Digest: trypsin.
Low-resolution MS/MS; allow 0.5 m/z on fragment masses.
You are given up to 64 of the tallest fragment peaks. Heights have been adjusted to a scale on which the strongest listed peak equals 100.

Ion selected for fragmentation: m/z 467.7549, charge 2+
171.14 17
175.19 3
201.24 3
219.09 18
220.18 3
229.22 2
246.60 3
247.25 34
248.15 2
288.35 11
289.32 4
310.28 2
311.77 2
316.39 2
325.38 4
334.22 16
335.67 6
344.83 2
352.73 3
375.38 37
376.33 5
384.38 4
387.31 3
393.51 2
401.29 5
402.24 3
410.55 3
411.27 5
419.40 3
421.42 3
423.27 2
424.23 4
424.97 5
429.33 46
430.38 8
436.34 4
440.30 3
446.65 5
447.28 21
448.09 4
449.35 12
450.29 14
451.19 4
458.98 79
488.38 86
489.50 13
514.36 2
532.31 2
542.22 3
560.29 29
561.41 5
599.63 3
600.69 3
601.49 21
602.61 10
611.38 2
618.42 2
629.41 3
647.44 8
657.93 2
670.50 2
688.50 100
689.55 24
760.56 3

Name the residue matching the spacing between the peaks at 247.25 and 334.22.
The spacing of 86.97 matches serine (S), whose residue mass is 87.03.

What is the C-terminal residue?
Arginine, symbol R.

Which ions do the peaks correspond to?
175.19 -> y1 +R, 288.35 -> y2 +L, 375.38 -> y3 +S, 488.38 -> y4 +L, 601.49 -> y5 +I, 688.50 -> y6 +S, 247.25 -> b2 +DM, 334.22 -> b3 +S, 447.28 -> b4 +I, 560.29 -> b5 +L, 647.44 -> b6 +S, 760.56 -> b7 +L, 670.50 -> y6-H2O, 229.22 -> b2-H2O, 429.33 -> b4-H2O, 629.41 -> b6-H2O, 219.09 -> a2, 458.98 -> parent-H2O^2, 376.33 -> y3+i, 430.38 -> b4-H2O+i, 448.09 -> b4+i, 489.50 -> y4+i, 561.41 -> b5+i, 602.61 -> y5+i, 689.55 -> y6+i

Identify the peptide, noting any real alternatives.
1. DMSILSLR: 99%

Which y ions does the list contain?
y1, y2, y3, y4, y5 and y6.